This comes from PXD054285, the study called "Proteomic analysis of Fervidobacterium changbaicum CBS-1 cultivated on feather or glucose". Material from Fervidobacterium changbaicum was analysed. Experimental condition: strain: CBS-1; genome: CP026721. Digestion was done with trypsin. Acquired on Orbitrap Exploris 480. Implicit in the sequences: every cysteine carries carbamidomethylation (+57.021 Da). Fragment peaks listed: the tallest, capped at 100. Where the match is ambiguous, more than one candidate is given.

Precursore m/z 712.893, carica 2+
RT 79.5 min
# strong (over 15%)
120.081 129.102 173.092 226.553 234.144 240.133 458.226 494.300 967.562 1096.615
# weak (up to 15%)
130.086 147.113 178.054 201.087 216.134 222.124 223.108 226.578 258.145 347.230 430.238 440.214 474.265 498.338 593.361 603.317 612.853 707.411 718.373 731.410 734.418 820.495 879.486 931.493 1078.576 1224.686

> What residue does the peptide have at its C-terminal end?
That is lysine (K).

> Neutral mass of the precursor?
1423.771 Da, where the mass equals 2 times (m/z − 1.00728).

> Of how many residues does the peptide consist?
The peptide has 12 residues.

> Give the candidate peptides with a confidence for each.
AEKEFLNVFISK
Match confidence: 99%

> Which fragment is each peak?
Imm-F at 120.081 | y1-H2O at 129.102 | y1-NH3 at 130.086 | y1 at 147.113 | a2 at 173.092 | b2 at 201.087 | y2-H2O at 216.134 | y2 at 234.144 | internal EK-H2O at 240.133 | internal EK at 258.145 | y3 at 347.230 | b4-H2O at 440.214 | b4 at 458.226 | y4 at 494.300 | y5 at 593.361 | y10++ at 612.853 | y6 at 707.411 | b6 at 718.373 | y7 at 820.495 | b8 at 931.493 | y8 at 967.562 | b9 at 1078.576 | y9 at 1096.615 | y10 at 1224.686

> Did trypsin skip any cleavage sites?
n = 1; after K3.

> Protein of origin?
Ig-like domain (Group 3) (CBS1_04245, A0ABX5QRR5), residues 167 to 178.

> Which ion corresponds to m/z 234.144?
Peak at m/z 234.144, assigned y2: the last 2 residues (SK), charge 1+.

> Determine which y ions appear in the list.
y1, y2, y3, y4, y5, y6, y7, y8, y9 and y10.